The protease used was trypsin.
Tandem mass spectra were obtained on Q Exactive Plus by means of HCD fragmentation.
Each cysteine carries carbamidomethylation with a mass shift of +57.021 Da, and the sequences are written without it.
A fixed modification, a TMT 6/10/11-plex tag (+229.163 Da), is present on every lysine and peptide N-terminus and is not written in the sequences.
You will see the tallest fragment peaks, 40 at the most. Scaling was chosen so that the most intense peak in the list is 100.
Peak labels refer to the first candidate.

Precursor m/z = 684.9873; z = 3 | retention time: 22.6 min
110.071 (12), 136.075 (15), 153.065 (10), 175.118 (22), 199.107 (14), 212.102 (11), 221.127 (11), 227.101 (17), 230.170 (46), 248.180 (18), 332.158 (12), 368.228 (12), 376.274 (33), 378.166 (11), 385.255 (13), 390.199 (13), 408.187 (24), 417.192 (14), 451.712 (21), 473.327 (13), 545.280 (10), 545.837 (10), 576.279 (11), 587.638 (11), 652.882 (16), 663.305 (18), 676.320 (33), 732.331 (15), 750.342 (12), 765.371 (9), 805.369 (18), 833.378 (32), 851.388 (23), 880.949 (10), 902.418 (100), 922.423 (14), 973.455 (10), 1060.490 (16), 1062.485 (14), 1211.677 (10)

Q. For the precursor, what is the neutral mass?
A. The neutral mass is 2051.940 Da, from (m/z − 1.00728) × 3.

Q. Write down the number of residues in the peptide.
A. Peptide length = 16 residues.

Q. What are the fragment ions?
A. y1 (175.118); internal-PE-CO (199.107); internal-PE (227.101); intact tag (230.170); y3-NH3 (368.228); y3 (385.255); b1 (390.199); y7 2+ (451.712); y4 (545.280); b2 (576.279); b3 (663.305); y5 (676.320); b4-H2O (732.331); b4 (750.342); y6 (805.369); b5-H2O (833.378); b5 (851.388); y7 (902.418); b6 (922.423); y8 (973.455); y9 (1060.490); b8-H2O (1062.485)

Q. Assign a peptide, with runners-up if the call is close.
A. CWSSTAASAPEMCPIR
ID confidence: near certain
Alternatives: none

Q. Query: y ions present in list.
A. y1, y3, y4, y5, y6, y7, y8 and y9.

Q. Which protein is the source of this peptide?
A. Fibrillin-1 (FBN1, A0A8V0ZDK1), residues 368 to 383.

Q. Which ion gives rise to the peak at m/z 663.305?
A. Peak at m/z 663.305, assigned b3: the first 3 residues (CWS), charge 1+.

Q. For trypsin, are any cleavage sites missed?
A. None present.